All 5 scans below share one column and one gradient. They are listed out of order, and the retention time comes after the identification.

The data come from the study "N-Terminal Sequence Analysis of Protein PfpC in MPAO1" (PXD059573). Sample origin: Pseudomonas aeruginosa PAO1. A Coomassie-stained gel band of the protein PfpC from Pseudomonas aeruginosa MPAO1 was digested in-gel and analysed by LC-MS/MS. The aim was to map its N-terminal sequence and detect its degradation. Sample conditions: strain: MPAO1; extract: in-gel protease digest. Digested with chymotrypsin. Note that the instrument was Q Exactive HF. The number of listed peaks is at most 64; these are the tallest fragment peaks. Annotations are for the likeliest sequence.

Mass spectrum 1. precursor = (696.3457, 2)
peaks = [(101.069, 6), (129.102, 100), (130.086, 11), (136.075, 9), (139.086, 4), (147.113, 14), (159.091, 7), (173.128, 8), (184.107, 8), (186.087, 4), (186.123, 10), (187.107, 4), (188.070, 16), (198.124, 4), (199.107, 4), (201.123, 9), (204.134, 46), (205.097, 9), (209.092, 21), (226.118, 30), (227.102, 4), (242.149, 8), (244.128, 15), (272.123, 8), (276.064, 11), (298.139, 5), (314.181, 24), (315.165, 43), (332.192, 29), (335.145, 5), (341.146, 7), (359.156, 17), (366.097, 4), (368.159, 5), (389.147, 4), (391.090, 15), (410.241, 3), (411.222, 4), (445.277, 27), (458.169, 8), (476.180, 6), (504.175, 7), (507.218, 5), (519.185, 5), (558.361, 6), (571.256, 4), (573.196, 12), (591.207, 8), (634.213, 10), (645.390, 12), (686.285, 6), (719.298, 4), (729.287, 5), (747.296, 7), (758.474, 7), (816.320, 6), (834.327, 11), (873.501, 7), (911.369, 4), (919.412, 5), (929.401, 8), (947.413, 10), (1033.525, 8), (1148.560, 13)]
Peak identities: 147.113 y1 +K; 204.134 y2 +G; 332.192 y3 +Q; 445.277 y4 +I; 558.361 y5 +I; 645.390 y6 +S; 758.474 y7 +L; 873.501 y8 +D; 1033.525 y9 +C[Carbamidomethyl]; 1148.560 y10 +D; 244.128 b2 +DK; 359.156 b3 +D; 519.185 b4 +C[Carbamidomethyl]; 634.213 b5 +D; 747.296 b6 +L; 834.327 b7 +S; 947.413 b8 +I; 129.102 y1-H2O; 130.086 y1-NH3; 186.123 y2-H2O; 187.107 y2-NH3; 314.181 y3-H2O; 315.165 y3-NH3; 226.118 b2-H2O; 227.102 b2-NH3; 341.146 b3-H2O; 729.287 b6-H2O; 816.320 b7-H2O; 929.401 b8-H2O; 719.298 a6; 919.412 a8; 173.128 int LS-CO; 186.087 int QG; 201.123 int LS; 242.149 int IQ; 276.064 int DC[Carbamidomethyl]; 389.147 int C[Carbamidomethyl]DL; 391.090 int DC[Carbamidomethyl]D; 476.180 int C[Carbamidomethyl]DLS; 504.175 int DC[Carbamidomethyl]DL
Top hit: DKDC[Carbamidomethyl]DLSIIQGK (confidence 0.99)
RT (min): 29.9

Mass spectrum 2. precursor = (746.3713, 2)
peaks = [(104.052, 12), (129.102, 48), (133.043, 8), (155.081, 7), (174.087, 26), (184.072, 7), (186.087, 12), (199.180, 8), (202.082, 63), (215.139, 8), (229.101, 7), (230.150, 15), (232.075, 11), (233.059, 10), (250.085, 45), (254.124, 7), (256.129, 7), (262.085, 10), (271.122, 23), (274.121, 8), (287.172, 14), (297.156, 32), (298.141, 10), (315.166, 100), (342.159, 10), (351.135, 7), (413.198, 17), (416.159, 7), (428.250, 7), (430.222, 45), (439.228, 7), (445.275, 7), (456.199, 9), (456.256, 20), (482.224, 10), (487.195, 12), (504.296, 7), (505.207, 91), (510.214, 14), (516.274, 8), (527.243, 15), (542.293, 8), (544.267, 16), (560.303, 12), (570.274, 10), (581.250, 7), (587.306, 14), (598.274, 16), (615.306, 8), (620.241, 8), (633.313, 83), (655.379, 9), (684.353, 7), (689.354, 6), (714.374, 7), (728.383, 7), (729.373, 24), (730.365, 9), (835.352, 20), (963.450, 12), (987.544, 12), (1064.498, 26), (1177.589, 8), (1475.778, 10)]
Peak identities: 250.085 y2 +C[Carbamidomethyl]A; 351.135 y3 +T; 505.207 y5 +PG; 620.241 y6 +D; 835.352 y8 +SK; 963.450 y9 +K; 482.224 y9^2+; 1064.498 y10 +T; 1177.589 y11 +I; 689.354 y13^2+ +SL; 202.082 b2 +NS; 315.166 b3 +L; 428.250 b4 +I; 987.544 b9; 232.075 y2-H2O; 487.195 y5-H2O; 184.072 b2-H2O; 297.156 b3-H2O; 298.141 b3-NH3; 174.087 a2; 287.172 a3; 155.081 int PG; 215.139 int IT; 230.150 int TK; 256.129 int PGT; 262.085 int TC[Carbamidomethyl]; 416.159 int PGTC[Carbamidomethyl]; 445.275 int TKSK; 133.043 immonium C(cam)
Top hit: NSLITKSKDPGTC[Carbamidomethyl]A (confidence 0.90)
RT (min): 18.8

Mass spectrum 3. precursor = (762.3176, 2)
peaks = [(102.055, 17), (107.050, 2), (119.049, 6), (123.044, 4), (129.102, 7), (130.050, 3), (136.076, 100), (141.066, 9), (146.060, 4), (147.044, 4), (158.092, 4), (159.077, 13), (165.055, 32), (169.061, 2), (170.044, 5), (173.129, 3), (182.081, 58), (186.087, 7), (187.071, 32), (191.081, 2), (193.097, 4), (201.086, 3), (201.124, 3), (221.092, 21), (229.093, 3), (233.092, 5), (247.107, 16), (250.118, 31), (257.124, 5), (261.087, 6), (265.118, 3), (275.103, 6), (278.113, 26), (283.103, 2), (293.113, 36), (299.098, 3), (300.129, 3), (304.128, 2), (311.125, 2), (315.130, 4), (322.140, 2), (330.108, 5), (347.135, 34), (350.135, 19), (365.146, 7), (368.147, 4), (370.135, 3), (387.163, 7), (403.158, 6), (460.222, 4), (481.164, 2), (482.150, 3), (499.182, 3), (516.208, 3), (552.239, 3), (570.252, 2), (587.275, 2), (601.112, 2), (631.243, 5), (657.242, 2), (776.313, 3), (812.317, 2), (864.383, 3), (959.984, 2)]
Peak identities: 182.081 y1 +Y; 311.125 y2 +E; 368.147 y3 +G; 278.113 b2 +NY; 365.146 b3 +S; 864.383 b8; 293.113 y2-H2O; 350.135 y3-H2O; 261.087 b2-NH3; 347.135 b3-H2O; 460.222 b4-H2O; 776.313 b7-NH3; 250.118 a2; 158.092 int NA-CO; 159.077 int GE-CO; 169.061 int GE-H2O; 173.129 int SI-CO; 186.087 int NA; 187.071 int GE; 193.097 int YG-CO; 201.086 int AE; 201.124 int SI; 221.092 int YG; 229.093 int NN; 300.129 int NNA; 315.130 int NAE; 387.163 int SNNA; 102.055 immonium E; 136.076 immonium Y
Top hit: NYSISNNAEYGEY (confidence 0.99)
RT (min): 37.8

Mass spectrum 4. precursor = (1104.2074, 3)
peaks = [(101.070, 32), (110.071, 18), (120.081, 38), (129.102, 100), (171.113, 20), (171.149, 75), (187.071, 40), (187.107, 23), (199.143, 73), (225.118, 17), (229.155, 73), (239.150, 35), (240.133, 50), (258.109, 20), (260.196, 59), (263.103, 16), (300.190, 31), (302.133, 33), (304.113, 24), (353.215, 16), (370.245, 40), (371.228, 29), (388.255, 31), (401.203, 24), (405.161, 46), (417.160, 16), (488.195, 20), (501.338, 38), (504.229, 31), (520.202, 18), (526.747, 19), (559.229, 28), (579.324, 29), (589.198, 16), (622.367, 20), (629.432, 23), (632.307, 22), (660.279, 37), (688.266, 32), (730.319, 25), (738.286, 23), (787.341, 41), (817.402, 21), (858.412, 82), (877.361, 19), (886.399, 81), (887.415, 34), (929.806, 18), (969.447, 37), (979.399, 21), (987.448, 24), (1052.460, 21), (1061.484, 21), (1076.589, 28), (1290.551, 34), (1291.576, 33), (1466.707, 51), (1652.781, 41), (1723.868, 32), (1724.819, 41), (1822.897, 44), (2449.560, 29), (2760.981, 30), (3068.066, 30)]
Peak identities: 260.196 y2 +KL; 388.255 y3 +Q; 501.338 y4 +I; 629.432 y5 +K; 1076.589 y10; 1652.781 y15; 1723.868 y16 +A; 1822.897 y17 +V; 199.143 b2 +VV; 300.190 b3 +T; 371.228 b4 +A; 579.324 b6 +AH; 730.319 b7 +C[Trioxidation]; 787.341 b8 +G; 886.399 b9 +V; 987.448 b10 +T; 1290.551 b13 +TSD; 858.412 b18^2+; 370.245 y3-H2O; 353.215 b4-H2O; 969.447 b10-H2O; 171.149 a2; 171.113 int VA; 187.071 int GE; 258.109 int AGE; 263.103 int FD; 302.133 int SDV; 304.113 int TSD; 401.203 int SDVV; 405.161 int TTSD; 520.202 int EFDQ; 101.070 immonium Q; 110.071 immonium H; 120.081 immonium F
Top hit: VVTAAHC[Trioxidation]GVTTSDVVVAGEFDQGSSSEKIQKL (confidence 0.90)
RT (min): 40.8

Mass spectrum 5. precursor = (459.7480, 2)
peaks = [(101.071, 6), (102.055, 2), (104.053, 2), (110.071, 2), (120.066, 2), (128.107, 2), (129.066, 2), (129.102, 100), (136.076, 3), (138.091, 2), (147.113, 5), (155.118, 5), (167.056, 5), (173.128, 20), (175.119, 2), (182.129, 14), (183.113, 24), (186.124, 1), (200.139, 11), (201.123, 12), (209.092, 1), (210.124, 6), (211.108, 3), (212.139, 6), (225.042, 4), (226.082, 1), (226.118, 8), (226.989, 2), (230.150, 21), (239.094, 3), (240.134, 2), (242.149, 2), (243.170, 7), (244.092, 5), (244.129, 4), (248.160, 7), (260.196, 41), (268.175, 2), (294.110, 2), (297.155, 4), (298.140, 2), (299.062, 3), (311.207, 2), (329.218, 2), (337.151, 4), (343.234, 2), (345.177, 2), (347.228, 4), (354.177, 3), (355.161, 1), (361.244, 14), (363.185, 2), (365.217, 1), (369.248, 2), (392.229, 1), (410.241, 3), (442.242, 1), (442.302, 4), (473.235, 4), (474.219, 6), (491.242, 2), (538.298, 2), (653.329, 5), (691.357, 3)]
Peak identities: 120.066 y1 +T; 248.160 y2 +K; 363.185 y3 +D; 491.242 y4 +Q; 691.357 y6 +SL; 102.055 y1-H2O; 230.150 y2-H2O; 345.177 y3-H2O; 473.235 y4-H2O; 474.219 y4-NH3; 210.124 b2-H2O; 211.108 b2-NH3; 297.155 b3-H2O; 298.140 b3-NH3; 410.241 b4-H2O; 538.298 b5-H2O; 653.329 b6-H2O; 101.071 a1; 200.139 a2
Top hit: QVSLQDKT (confidence 0.99)
RT (min): 17.7